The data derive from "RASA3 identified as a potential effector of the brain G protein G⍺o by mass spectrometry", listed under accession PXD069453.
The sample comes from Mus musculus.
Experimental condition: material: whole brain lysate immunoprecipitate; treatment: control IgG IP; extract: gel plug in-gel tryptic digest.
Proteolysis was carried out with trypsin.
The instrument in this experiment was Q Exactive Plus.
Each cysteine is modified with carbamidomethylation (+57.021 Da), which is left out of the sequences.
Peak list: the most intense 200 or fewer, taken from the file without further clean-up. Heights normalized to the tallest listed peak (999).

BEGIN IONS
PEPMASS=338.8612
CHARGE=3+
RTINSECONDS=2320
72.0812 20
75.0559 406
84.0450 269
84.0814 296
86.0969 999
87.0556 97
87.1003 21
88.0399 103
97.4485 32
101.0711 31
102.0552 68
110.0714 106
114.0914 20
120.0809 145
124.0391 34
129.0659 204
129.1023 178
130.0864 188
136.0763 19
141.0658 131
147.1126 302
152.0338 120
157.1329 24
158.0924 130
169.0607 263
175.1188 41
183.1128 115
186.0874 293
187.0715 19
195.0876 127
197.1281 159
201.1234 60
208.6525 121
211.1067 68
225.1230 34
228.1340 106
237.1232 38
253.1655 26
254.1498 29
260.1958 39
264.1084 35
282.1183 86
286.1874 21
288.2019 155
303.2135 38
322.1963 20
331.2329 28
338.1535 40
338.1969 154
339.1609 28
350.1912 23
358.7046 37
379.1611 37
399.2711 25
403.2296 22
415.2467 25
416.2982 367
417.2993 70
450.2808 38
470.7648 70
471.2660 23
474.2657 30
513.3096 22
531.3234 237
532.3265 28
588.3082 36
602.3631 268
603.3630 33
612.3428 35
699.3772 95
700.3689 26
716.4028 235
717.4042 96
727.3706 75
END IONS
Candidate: GQLNADLRK [high]
Elemental formula: C42H75N15O14 | Monoisotopic mass: 1013.5618 Da | Mass error: -0.0 ppm | Share of listed intensity explained: 64% | Bond coverage: 7 of 8 | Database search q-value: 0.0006 | Observed mass: 1013.562 Da | Order taken from the database: G1-Q2
Fragment matches:
| m/z | ion |
|---|---|
| 84.05 | imm Q-NH3 |
| 84.08 | imm K-NH3 |
| 86.10 | imm L/I |
| 87.06 | imm N |
| 87.10 | imm L/I M+1 |
| 88.04 | imm D |
| 101.07 | imm Q |
| 129.10 | y1-H2O |
| 130.09 | y1-NH3 |
| 147.11 | y1 |
| 158.09 | a2 |
| 169.06 | b2-NH3 |
| 186.09 | b2 |
| 187.07 | AD internal |
| 208.65 | y3^2 |
| 228.13 | LN internal |
| 286.19 | y2-NH3 |
| 303.21 | y2 |
| 350.19 | y6-NH3^2 |
| 358.70 | y6^2 |
| 399.27 | y3-NH3 |
| 415.25 | y7^2 |
| 416.30 | y3 |
| 417.30 | y3 M+1 |
| 470.76 | y8-NH3^2 |
| 471.27 | y8-NH3^2 M+1 |
| 513.31 | y4-H2O |
| 531.32 | y4 |
| 532.33 | y4 M+1 |
| 602.36 | y5 |
| 603.36 | y5 M+1 |
| 699.38 | y6-NH3 |
| 716.40 | y6 |
| 717.40 | y6 M+1 |